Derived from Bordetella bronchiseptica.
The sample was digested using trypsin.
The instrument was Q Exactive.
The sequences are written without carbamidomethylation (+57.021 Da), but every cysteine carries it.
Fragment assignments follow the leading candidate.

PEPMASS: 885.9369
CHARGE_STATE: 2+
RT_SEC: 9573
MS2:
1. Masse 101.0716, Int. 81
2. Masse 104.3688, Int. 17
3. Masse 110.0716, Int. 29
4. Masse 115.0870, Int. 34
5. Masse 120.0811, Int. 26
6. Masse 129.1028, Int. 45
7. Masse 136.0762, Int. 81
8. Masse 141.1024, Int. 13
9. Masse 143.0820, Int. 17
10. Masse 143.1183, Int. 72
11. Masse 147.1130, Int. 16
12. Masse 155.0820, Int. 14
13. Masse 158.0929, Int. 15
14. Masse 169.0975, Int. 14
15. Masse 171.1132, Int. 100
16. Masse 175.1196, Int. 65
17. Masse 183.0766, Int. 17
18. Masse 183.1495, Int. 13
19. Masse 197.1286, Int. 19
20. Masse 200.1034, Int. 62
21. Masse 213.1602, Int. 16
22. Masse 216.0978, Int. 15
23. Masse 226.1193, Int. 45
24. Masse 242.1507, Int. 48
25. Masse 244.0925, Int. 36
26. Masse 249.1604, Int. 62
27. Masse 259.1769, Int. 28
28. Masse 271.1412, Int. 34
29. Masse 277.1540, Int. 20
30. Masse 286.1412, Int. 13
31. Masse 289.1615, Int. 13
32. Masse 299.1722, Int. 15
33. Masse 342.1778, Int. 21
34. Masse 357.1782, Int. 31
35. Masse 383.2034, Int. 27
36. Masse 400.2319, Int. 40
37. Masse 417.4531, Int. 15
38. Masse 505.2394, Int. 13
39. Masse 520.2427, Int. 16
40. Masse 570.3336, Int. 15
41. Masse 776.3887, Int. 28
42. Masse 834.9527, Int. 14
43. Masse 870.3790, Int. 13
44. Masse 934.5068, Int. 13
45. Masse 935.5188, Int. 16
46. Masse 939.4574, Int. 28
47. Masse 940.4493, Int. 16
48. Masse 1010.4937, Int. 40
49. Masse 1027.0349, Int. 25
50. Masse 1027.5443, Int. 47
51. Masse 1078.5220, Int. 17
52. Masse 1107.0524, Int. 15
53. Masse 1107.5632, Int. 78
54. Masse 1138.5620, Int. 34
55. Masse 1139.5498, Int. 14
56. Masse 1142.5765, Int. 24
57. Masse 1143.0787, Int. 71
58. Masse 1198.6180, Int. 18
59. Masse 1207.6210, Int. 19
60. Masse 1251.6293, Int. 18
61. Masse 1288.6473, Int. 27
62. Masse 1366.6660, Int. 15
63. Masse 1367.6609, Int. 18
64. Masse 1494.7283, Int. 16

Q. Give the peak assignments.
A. y1 +R = 175.1196; y2 +N = 289.1615; y4 +SE = 505.2394; y7 +SLA = 776.3887; y8 +Y = 939.4574; y9 +A = 1010.4937; y10 +Q = 1138.5620; y11 +L = 1251.6293; y12 +D = 1366.6660; y13 +Q = 1494.7283; b2 +YI = 277.1540; b4 +QD = 520.2427; y1-NH3 = 158.0929; a2 = 249.1604; internal IQD = 357.1782; immonium Q = 101.0716; immonium Y = 136.0762; y12 13C = 1367.6609

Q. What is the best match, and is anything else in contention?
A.
- YIQDLQAYSLASENR (confidence 99%)

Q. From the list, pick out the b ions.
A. b2 and b4.